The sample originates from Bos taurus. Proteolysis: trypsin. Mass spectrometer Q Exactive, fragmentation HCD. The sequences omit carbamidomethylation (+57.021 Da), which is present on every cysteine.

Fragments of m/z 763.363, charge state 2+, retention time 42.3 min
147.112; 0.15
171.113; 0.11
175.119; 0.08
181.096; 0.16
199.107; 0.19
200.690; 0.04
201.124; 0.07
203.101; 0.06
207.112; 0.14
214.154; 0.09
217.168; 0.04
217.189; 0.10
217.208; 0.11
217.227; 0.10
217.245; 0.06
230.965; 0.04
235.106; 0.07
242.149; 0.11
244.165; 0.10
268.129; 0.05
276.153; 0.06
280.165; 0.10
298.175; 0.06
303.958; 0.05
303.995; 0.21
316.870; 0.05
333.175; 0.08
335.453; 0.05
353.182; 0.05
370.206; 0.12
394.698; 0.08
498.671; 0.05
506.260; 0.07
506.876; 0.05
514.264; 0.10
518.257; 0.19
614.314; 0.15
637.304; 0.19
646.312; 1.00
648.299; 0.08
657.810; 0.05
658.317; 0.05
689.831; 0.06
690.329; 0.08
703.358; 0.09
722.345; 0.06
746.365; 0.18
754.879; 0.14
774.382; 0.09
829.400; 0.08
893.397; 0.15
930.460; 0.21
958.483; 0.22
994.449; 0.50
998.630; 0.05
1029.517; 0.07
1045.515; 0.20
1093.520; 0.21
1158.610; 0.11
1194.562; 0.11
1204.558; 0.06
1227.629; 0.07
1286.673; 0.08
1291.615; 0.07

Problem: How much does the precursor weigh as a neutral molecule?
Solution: The neutral mass is 1524.711 Da, from (m/z − 1.00728) × 2.

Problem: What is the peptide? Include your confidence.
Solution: FSPTVTM(+15.99)VEGQGEK
Estimated probability: 0.99

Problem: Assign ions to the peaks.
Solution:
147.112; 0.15 y1
171.113; 0.11 internal PT-CO
175.119; 0.08 n/a
181.096; 0.16 internal PT-H2O
199.107; 0.19 internal PT
200.690; 0.04 n/a
201.124; 0.07 internal TV
203.101; 0.06 n/a
207.112; 0.14 a2
214.154; 0.09 n/a
217.168; 0.04 n/a
217.189; 0.10 n/a
217.208; 0.11 n/a
217.227; 0.10 n/a
217.245; 0.06 n/a
230.965; 0.04 n/a
235.106; 0.07 b2
242.149; 0.11 n/a
244.165; 0.10 n/a
268.129; 0.05 n/a
276.153; 0.06 y2
280.165; 0.10 internal PTV-H2O
298.175; 0.06 internal PTV
303.958; 0.05 n/a
303.995; 0.21 n/a
316.870; 0.05 n/a
333.175; 0.08 y3
335.453; 0.05 n/a
353.182; 0.05 n/a
370.206; 0.12 n/a
394.698; 0.08 n/a
498.671; 0.05 n/a
506.260; 0.07 n/a
506.876; 0.05 n/a
514.264; 0.10 b5-H2O
518.257; 0.19 y5
614.314; 0.15 y12-CH4SO^2
637.304; 0.19 y12-H2O^2
646.312; 1.00 y12^2
648.299; 0.08 n/a
657.810; 0.05 n/a
658.317; 0.05 n/a
689.831; 0.06 y13^2
690.329; 0.08 y13^2 M+1
703.358; 0.09 n/a
722.345; 0.06 n/a
746.365; 0.18 y7
754.879; 0.14 n/a
774.382; 0.09 n/a
829.400; 0.08 y8-CH4SO
893.397; 0.15 y8
930.460; 0.21 n/a
958.483; 0.22 n/a
994.449; 0.50 y9
998.630; 0.05 n/a
1029.517; 0.07 y10-CH4SO
1045.515; 0.20 n/a
1093.520; 0.21 y10
1158.610; 0.11 n/a
1194.562; 0.11 y11
1204.558; 0.06 n/a
1227.629; 0.07 n/a
1286.673; 0.08 n/a
1291.615; 0.07 y12

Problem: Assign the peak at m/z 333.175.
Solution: Peak m/z 333.175 -> y3: the last 3 residues (GEK), charge 1+.

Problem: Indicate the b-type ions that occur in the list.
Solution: b2.

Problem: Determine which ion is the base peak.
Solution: For m/z 646.312, the assignment is y12^2: the last 12 residues (PTVTMVEGQGEK), charge 2+.